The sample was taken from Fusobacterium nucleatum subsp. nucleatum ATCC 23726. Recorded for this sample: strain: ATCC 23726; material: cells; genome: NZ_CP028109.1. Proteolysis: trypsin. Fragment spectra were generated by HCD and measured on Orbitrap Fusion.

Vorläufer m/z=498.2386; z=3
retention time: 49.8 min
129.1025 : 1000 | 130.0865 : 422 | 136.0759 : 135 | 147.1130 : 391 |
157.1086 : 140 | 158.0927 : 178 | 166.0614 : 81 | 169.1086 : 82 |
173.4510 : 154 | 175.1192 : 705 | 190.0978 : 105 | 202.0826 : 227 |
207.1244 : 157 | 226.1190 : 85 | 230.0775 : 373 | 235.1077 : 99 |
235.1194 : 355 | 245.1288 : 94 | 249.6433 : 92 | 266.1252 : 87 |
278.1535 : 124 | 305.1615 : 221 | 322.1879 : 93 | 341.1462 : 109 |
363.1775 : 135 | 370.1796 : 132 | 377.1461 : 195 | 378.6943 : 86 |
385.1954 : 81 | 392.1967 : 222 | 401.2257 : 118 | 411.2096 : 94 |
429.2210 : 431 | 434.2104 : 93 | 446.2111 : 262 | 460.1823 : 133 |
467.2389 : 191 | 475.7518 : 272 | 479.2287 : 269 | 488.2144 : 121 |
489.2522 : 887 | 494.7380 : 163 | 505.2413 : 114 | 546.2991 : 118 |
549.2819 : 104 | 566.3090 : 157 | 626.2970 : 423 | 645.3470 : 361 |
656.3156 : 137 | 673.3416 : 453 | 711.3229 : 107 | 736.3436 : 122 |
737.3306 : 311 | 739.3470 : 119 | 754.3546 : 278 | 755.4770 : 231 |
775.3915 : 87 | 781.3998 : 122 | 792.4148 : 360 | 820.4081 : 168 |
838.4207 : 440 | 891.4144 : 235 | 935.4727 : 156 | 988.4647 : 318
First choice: KNDFPHQFSGGMK
P(correct): 99%
PTMs: none | Elemental formula: C66H97N19O19S | Explained intensity: 41% | Cleavages seen: 8 of 12 | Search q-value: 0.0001 | Neutral mass: 1491.694 Da | Order taken from the database: K1-F4
Annotation:
y1	147.1130
y2	278.1535
y4	392.1967
y5	479.2287
y6	626.2970
y7	754.3546
y8	891.4144
y8^2	446.2111
y9	988.4647
y9^2	494.7380
b4	505.2413
b6	739.3470
b6^2	370.1796
b7^2	434.2104
y1-H2O	129.1025
y1-NH3	130.0865
y7-H2O	736.3436
y7-NH3	737.3306
b2-NH3	226.1190
b3-NH3	341.1462
b4-NH3	488.2144
int(SGG)	202.0826
int(PHQ)	363.1775
int(NDF)	377.1461
Probably mixed in: RGGGTPFFR (2+), giving y1 175.1192, y2 322.1879, b5 429.2210, y4 566.3090, b7 673.3416, y7 781.3998, b8 820.4081, y8 838.4207